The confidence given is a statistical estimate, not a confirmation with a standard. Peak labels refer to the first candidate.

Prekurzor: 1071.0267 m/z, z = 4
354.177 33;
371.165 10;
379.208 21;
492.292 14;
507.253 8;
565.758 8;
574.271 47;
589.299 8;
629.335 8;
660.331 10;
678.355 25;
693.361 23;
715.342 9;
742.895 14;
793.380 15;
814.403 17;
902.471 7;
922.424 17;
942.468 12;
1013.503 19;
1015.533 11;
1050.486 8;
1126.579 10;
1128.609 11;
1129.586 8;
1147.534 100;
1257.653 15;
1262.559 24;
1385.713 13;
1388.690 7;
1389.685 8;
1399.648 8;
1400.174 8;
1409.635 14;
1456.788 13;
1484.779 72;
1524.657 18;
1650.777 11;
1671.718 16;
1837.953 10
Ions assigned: y3 at 379.208, y4 at 492.292, y6 at 678.355, y7 at 793.380, y8 at 922.424, y9 at 1050.486, y10 at 1147.534, y10++ at 574.271, y11 at 1262.559, y12 at 1409.635, y13 at 1524.657, y14 at 1671.718, y35+++ at 1389.685, b3 at 371.165, b8 at 1015.533, b9 at 1128.609, b10 at 1257.653, b10++ at 629.335, b11 at 1385.713, b11++ at 693.361, b12 at 1484.779, b12++ at 742.895, b15 at 1837.953, y10-NH3++ at 565.758, a12 at 1456.788, internal PQQ at 354.177, internal PTYVQ at 589.299, internal PTYVQA at 660.331, internal PQQPTY at 715.342
Proposed peptide: NQQIFLRDIEQVPQQPTYVQALFDFDPQEDGELGFR
Estimated confidence: 99%
Elemental formula: C193H286N50O61
Mass error: -0.9 ppm
Explained intensity: 84%
Bond coverage: 19 of 35
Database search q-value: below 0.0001
Protein: Growth factor receptor-bound protein 2 (GRB2, P62993)
Taxon: Homo sapiens
Measured neutral mass: 4280.078 Da

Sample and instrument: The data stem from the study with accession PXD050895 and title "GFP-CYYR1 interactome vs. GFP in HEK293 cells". Sample from Homo sapiens. Recorded for this sample: strain: HEK293; material: cell lysate; extract: GFP-Trap affinity pull-down. The peptides come from proteins digested with trypsin. Acquisition: HCD on Q Exactive HF-X.